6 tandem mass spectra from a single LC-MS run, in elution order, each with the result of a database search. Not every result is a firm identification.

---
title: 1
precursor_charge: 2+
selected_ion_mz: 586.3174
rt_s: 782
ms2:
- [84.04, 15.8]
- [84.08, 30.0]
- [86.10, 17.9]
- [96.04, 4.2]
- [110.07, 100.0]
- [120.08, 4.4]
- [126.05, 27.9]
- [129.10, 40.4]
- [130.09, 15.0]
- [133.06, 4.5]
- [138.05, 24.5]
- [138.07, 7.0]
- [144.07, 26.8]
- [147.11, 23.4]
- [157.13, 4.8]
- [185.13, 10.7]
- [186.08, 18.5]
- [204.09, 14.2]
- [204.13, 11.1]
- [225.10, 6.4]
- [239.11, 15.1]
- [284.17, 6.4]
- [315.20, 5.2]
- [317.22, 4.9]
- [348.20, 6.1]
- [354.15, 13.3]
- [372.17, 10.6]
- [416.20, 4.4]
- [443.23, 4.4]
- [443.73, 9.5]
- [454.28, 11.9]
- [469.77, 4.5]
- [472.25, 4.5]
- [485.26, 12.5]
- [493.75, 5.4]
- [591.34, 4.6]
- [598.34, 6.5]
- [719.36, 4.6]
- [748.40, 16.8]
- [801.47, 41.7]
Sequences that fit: {"IATHYITSHK via the M+1 peak": "firm"}
Elemental formula: C53H83N15O15
Calculated mass: 1169.6193 Da
Cleavages seen: 6 of 9
Peak annotations: 147.11 y1; 284.17 y2; 472.25 y4; 748.40 y6; 443.23 y7^2; 493.75 y8^2; 185.13 b2; 129.10 y1-18; 130.09 y1-17; 157.13 a2; 84.08 imm K-17; 86.10 imm L/I; 110.07 imm H; 443.73 y7^2 M+1

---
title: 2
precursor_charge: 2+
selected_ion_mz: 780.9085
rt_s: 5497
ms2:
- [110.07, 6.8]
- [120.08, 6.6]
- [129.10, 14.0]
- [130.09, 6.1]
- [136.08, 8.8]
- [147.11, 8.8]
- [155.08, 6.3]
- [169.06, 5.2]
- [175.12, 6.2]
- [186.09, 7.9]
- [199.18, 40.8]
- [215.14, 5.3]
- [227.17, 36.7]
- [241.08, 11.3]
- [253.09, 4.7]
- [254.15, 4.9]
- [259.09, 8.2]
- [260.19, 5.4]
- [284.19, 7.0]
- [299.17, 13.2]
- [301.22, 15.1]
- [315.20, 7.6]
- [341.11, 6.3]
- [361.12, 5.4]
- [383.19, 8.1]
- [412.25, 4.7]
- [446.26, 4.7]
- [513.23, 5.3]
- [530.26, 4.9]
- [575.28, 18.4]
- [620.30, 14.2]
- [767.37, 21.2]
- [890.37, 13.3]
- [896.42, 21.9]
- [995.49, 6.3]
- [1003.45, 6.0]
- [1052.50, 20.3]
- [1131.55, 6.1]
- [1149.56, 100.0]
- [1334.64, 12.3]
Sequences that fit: {"ILGQPGVEFC(+71.04)GELK": "good"}
Elemental formula: C70H113N17O21S
Calculated mass: 1559.8018 Da
Cleavages seen: 11 of 13
Peak annotations: 147.11 y1; 260.19 y2; 446.26 y4; 620.30 y5; 767.37 y6; 896.42 y7; 995.49 y8; 1052.50 y9; 1149.56 y10; 575.28 y10^2; 1334.64 y12; 227.17 b2; 284.19 b3; 412.25 b4; 129.10 y1-18; 130.09 y1-17; 1131.55 y10-18; 199.18 a2; 155.08 internal PG; 186.09 internal GQ; 254.15 internal PGV; 299.17 internal LGQ; 361.12 internal C(+71.04)GE; 383.19 internal PGVE; 530.26 internal PGVEF; 120.08 imm F

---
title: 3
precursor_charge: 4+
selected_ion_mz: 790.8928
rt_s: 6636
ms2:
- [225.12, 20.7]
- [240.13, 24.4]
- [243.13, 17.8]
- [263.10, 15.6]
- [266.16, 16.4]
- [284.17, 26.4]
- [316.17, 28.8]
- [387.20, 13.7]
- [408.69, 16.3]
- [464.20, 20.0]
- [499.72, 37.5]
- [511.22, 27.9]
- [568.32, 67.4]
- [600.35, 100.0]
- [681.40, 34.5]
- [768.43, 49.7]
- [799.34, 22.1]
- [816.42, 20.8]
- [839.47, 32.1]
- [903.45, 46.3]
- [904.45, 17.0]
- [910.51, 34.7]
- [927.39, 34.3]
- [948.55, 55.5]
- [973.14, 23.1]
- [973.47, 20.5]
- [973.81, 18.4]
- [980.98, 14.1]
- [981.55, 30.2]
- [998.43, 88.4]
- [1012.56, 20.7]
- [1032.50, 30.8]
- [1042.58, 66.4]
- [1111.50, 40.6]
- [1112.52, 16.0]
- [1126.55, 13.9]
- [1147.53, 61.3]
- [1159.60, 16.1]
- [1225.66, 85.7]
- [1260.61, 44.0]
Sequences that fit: {"ELGNDWQDKLESFDEKPFAAASIGQVHK via the M+1 peak": "good"}
Elemental formula: C141H211N37O46
Calculated mass: 3158.5309 Da
Cleavages seen: 10 of 27
Peak annotations: 284.17 y2; 568.32 y5; 681.40 y6; 768.43 y7; 839.47 y8; 910.51 y9; 981.55 y10; 1225.66 y12; 980.98 y18^2; 973.14 y26^3; 243.13 b2; 266.16 y2-18; 225.12 b2-18; 511.22 b5-18; 316.17 internal PFA; 387.20 internal PFAA

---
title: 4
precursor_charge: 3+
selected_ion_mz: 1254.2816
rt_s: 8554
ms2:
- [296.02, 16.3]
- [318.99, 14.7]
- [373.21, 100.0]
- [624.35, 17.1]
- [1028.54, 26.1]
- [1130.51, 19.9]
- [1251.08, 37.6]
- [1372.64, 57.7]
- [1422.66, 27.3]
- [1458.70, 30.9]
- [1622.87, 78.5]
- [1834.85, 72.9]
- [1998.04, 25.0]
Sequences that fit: {"VVITSSC(+57.02)VAVGWGPAALAADPNKVFTEEDWTDPEK via the M+1 peak": "tentative"}
Peak annotations: 373.21 y3; 1834.85 y15; 1251.08 y23^2; 1372.64 y25^2

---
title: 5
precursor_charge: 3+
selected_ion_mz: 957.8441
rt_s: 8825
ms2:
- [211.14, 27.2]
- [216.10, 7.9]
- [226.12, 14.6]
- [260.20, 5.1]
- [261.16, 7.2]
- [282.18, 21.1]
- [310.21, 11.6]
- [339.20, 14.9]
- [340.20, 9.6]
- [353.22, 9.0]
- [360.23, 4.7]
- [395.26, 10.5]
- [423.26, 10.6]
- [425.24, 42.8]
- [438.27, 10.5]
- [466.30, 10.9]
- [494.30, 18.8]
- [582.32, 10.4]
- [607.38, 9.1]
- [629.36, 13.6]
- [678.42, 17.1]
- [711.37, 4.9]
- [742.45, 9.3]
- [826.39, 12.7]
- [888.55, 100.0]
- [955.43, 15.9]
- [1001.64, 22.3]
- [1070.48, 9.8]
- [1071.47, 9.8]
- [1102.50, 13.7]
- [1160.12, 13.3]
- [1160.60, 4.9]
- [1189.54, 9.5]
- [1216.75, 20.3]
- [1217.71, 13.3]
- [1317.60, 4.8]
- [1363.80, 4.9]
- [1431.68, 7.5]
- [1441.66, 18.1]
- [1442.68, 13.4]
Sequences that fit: {"GAPLVDPGGKEIEDEFSQ(+0.98)LPLAIAYLK": "tentative", "GAPLVDPGGKEIEDEFSQLPLAIAYLK via the M+1 peak": "tentative"}
Either deamidation, or the instrument picked a heavier isotope.
Peak annotations for the leading candidate: 260.20 y2; 423.26 y3; 494.30 y4; 607.38 y5; 678.42 y6; 888.55 y8; 1001.64 y9; 1217.71 y11; 1160.12 y21^2; 226.12 b3; 339.20 b4; 438.27 b5; 211.14 internal PL; 282.18 internal APL; 310.21 internal PLV; 340.20 internal PGGK; 395.26 internal LPLA; 425.24 internal PLVD; 466.30 internal PLAIA; 582.32 internal PGGKEI; 629.36 internal PLAIAY

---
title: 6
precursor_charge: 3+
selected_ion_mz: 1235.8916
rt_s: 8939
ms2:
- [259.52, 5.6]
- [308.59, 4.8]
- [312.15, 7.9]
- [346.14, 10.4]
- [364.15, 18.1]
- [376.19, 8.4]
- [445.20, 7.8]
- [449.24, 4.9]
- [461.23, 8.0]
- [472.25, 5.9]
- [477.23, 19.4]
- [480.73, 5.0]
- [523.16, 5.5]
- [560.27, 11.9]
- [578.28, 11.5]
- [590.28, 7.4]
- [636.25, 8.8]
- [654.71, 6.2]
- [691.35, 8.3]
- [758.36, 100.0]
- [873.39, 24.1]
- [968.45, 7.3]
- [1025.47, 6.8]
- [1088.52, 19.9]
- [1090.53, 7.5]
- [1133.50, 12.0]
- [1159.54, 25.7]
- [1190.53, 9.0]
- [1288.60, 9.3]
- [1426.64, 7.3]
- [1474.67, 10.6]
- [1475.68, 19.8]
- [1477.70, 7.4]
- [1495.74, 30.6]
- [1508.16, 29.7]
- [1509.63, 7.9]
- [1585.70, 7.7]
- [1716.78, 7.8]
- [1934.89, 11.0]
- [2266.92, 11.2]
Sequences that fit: no reliable match

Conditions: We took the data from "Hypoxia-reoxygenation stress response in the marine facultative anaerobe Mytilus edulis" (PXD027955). The origin of the sample is Mytilus edulis. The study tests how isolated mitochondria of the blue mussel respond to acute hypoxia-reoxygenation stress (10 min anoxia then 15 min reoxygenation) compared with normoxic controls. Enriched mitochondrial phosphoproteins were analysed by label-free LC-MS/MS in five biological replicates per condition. Recorded for this sample: material: digestive gland mitochondria; extract: phosphoprotein enrichment; treatment: normoxic control. The sample was digested using trypsin. The mass spectrometer used for acquisition was Q Exactive.